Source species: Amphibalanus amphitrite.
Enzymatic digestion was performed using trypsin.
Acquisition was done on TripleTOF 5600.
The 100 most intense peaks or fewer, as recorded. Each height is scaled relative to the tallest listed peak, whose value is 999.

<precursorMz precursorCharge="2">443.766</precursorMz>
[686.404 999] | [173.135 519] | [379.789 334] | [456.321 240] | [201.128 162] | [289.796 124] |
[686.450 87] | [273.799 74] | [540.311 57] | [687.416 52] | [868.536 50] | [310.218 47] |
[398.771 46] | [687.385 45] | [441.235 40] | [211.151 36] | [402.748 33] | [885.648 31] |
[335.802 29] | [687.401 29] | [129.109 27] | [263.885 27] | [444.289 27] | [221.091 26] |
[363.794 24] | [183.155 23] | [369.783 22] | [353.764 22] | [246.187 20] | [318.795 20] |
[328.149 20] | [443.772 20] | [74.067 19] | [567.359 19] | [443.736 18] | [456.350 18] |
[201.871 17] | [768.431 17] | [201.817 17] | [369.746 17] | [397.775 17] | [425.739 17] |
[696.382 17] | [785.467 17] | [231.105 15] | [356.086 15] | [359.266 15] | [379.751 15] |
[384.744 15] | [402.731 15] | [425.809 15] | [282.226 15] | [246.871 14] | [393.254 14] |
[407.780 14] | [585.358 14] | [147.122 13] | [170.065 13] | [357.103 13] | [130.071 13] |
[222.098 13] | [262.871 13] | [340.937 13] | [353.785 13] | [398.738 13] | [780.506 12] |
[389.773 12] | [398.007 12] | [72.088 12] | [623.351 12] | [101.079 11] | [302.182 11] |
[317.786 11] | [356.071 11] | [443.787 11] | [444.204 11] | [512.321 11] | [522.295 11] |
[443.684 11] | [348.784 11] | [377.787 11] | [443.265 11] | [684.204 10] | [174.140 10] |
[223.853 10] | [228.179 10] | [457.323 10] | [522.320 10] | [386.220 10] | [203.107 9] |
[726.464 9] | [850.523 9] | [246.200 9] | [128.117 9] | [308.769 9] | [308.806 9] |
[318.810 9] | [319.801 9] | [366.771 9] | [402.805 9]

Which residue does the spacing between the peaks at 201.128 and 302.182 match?
The spacing of 101.054 matches threonine (T), whose residue mass is 101.048.

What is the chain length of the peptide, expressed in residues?
Residues: 8.

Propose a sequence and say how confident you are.
1) TVTEPLVK | 99%

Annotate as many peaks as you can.
246.19,y2
359.27,y3
456.32,y4
585.36,y5
686.40,y6
785.47,y7
393.25,y7++
201.13,b2
302.18,b3
567.36,y5-H2O
768.43,y7-NH3
384.74,y7-NH3++
623.35,b6-H2O
173.14,a2
443.77,p++
310.22,PLV internal
328.15,TEP internal
441.24,TEPL internal
174.14,a2 iso1
457.32,y4 iso1
687.40,y6 iso1

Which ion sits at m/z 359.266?
m/z 359.266 is due to y3, that is, the last 3 residues (LVK), charge 1+.

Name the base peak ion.
Peak at m/z 686.404, assigned y6: the last 6 residues (TEPLVK), charge 1+.

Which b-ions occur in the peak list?
b2 and b3.

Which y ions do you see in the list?
y2, y3, y4, y5, y6 and y7.